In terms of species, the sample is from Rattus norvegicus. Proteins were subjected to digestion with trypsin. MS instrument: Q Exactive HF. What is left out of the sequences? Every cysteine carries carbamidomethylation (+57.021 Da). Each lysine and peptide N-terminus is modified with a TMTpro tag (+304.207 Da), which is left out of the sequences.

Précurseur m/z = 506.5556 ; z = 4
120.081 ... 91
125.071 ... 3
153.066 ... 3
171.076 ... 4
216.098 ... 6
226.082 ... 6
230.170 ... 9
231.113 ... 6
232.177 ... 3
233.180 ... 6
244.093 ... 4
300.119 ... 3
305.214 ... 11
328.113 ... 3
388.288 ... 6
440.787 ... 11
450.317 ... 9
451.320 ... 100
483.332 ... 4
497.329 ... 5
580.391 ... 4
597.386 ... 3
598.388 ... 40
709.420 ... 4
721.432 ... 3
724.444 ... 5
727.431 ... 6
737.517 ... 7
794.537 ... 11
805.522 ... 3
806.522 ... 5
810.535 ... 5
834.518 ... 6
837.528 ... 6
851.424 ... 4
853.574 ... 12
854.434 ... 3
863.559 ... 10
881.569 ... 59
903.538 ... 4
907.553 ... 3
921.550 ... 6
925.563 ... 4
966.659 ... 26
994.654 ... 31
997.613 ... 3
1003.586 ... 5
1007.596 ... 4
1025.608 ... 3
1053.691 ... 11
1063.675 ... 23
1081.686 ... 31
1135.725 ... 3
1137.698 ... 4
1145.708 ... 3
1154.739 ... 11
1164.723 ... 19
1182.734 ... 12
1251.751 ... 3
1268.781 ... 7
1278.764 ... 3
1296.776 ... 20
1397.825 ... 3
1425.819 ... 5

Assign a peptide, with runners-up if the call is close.
KGSLSTNEFK
Estimated confidence: secure
Could also be: none

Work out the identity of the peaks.
451.320	y1
120.081	Imm-F
881.569	b3
598.388	y2
1081.686	b5
994.654	b4
966.659	a4
1063.675	b5-H2O
1296.776	b7
1164.723	b6-H2O
853.574	a3
1182.734	b6
305.214	tag ion
1154.739	a6
1053.691	a5
794.537	b2
863.559	b3-H2O
1268.781	a7
737.517	b1
727.431	y3
216.098	internal-TN
226.082	internal-NE-H2O
1425.819	b8
709.420	y3-H2O
244.093	internal-NE
1397.825	a8
1278.764	b7-H2O

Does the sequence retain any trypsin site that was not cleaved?
The number of missed sites is 1: after K1.

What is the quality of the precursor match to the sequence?
Theoretical m/z 506.5556; mass error +0.1 ppm.

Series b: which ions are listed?
b1, b2, b3, b4, b5, b6, b7 and b8.

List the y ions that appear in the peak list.
y1, y2 and y3.